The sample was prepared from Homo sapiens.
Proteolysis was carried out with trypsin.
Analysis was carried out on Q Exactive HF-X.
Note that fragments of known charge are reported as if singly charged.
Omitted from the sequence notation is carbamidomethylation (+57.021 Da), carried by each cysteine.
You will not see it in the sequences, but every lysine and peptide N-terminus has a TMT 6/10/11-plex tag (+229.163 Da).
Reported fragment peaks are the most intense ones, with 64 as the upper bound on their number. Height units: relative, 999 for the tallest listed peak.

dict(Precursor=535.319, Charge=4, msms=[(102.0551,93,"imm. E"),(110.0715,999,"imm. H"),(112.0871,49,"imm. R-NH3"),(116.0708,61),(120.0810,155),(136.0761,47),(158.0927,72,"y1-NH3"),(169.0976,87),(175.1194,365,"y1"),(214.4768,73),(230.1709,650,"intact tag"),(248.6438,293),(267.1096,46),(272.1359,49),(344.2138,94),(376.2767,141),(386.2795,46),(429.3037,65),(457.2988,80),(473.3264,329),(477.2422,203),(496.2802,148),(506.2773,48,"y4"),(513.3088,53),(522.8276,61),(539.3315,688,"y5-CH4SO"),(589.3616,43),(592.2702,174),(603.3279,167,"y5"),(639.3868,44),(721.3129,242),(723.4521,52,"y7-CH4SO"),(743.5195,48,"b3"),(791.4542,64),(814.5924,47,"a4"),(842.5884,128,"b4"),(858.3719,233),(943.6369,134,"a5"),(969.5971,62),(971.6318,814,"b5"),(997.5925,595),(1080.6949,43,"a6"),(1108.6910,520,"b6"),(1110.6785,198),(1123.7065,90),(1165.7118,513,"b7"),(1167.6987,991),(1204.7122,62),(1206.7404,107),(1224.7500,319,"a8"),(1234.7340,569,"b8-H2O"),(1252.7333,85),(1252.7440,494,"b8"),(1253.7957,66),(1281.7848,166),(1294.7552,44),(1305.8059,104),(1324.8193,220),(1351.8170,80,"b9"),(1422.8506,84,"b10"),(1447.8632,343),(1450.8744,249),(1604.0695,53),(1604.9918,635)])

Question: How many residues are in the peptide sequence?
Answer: A total of 16 residues.

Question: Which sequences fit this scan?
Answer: VGKVEHGSVALPAIM(+15.99)R (0.99)